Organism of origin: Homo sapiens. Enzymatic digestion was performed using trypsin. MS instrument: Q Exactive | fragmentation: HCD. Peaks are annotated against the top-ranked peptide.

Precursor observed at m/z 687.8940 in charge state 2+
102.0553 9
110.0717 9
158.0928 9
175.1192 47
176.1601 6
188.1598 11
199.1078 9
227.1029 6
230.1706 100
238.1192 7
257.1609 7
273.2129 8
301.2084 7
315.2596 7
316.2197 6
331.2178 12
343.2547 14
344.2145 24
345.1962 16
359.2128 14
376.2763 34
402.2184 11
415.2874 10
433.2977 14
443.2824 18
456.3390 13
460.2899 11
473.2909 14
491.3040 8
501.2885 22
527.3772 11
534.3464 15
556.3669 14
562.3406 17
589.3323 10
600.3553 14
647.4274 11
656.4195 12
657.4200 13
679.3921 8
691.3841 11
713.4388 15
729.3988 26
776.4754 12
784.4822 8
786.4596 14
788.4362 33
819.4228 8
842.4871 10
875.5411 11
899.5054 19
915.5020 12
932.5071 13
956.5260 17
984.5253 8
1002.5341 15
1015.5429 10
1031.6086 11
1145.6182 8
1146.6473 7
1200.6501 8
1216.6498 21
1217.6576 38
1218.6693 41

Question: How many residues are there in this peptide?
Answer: 10 residues long.

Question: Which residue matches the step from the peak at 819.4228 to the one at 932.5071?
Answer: A residue mass of 113.0841, that of leucine or isoleucine (L/I), matches the observed gap of 113.0843.

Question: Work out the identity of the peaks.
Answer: 175.1192 (y1), 460.2899 (y4), 589.3323 (y5), 819.4228 (y7), 932.5071 (y8), 344.2145 (b1), 443.2824 (b2), 556.3669 (b3), 657.4200 (b4), 786.4596 (b5), 915.5020 (b6), 1002.5341 (b7), 158.0928 (y1-NH3), 257.1609 (y2-NH3), 984.5253 (b7-H2O), 316.2197 (a1), 415.2874 (a2), 102.0553 (imm E), 230.1706 (intact tag)

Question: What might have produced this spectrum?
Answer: (tmt)-NVLTEESVVR [confident]

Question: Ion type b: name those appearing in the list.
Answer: b1, b2, b3, b4, b5, b6 and b7.